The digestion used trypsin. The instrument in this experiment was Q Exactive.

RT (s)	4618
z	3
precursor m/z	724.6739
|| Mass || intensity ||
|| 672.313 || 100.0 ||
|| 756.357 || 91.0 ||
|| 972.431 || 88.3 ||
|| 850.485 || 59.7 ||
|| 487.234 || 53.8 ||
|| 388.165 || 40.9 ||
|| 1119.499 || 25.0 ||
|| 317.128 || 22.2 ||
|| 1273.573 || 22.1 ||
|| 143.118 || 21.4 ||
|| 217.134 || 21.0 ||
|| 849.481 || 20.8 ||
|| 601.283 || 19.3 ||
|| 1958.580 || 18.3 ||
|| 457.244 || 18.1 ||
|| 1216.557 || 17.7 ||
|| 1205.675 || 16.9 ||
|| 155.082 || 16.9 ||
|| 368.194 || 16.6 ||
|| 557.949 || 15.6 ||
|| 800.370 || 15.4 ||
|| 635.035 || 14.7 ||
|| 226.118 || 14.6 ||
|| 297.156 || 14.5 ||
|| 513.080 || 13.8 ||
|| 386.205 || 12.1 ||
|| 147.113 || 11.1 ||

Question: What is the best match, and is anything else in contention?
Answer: (cam)-VC(cam)AVNAAGVGPFSEPSDFYK (prob. 90%)

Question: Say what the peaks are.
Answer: y_1+ (147.113), y_3+ (457.244), y_6+ (756.357), y_8+ (972.431), y_9+ (1119.499), y_10+ (1216.557), y_11+ (1273.573), b_2+ (317.128), b_3+ (388.165), b_4+ (487.234), b_6+ (672.313), b_8+ (800.370), int GP (155.082)

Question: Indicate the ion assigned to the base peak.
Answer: The identity of the m/z 672.313 peak is b_6+: the first 6 residues (VCAVNA), charge 1+.